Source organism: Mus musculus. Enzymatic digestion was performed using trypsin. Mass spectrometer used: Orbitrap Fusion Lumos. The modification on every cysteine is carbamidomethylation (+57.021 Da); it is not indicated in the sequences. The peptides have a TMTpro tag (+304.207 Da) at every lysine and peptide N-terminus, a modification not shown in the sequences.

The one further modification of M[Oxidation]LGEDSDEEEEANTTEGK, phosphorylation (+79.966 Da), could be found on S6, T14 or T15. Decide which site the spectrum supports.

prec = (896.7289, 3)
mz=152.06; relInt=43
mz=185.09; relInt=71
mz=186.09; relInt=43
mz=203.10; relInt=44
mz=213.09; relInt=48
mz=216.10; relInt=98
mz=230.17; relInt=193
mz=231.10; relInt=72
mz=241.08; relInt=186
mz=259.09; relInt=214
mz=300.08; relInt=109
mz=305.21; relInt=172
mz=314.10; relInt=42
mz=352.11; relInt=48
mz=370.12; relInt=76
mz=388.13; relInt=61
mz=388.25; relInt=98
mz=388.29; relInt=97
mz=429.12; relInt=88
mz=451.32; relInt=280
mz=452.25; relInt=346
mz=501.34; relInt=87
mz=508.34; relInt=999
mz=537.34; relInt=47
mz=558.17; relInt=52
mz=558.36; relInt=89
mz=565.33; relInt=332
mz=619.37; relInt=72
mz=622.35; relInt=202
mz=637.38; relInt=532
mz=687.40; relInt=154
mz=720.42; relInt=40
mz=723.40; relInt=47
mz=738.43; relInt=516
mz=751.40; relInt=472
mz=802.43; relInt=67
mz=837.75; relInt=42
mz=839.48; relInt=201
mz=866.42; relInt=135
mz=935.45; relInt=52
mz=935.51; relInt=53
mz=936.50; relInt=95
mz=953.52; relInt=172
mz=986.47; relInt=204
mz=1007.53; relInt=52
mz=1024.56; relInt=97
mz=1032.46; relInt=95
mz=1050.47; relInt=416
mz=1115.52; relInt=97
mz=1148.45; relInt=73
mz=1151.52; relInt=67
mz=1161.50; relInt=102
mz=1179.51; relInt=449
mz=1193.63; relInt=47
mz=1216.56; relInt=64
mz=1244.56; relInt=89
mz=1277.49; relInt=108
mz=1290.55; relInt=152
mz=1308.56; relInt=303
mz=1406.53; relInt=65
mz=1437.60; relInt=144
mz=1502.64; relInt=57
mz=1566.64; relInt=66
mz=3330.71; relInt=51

y5 at 839.48, y6 at 953.52 and b8 at 1277.49 will fit S6 but will not fit T14. Agreement with y4 at 738.43, y5 at 839.48 and y6 at 953.52 is found for S6 but not for T15. Site = S6; peptide = M[Oxidation]LGEDS[Phospho]DEEEEANTTEGK.

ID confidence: secure
Ions assigned:
  185.09 internal TT-H2O
  186.09 internal AN
  203.10 internal TT
  213.09 internal TE-H2O
  216.10 internal NT
  231.10 internal TE
  241.08 internal EE-H2O
  259.09 internal EE
  305.21 intact tag
  370.12 internal EEE-H2O
  388.13 internal EEE
  451.32 y1
  452.25 b1
  501.34 b2-CH4SO
  508.34 y2
  537.34 a2
  558.36 b3-CH4SO
  565.33 b2
  619.37 y3-H2O
  622.35 b3
  637.38 y3
  687.40 b4-CH4SO
  720.42 y4-H2O
  723.40 a4
  738.43 y4
  751.40 b4
  802.43 b5-CH4SO
  839.48 y5
  866.42 b5
  935.45 b6-H3PO4
  935.51 y6-H2O
  936.50 y6-NH3
  953.52 y6
  1007.53 y7-NH3
  1024.56 y7
  1050.47 b7-H3PO4
  1148.45 b7
  1179.51 b8-H3PO4
  1277.49 b8
  1308.56 b9-H3PO4
  1406.53 b9
  1437.60 b10-H3PO4
  1566.64 b11-H3PO4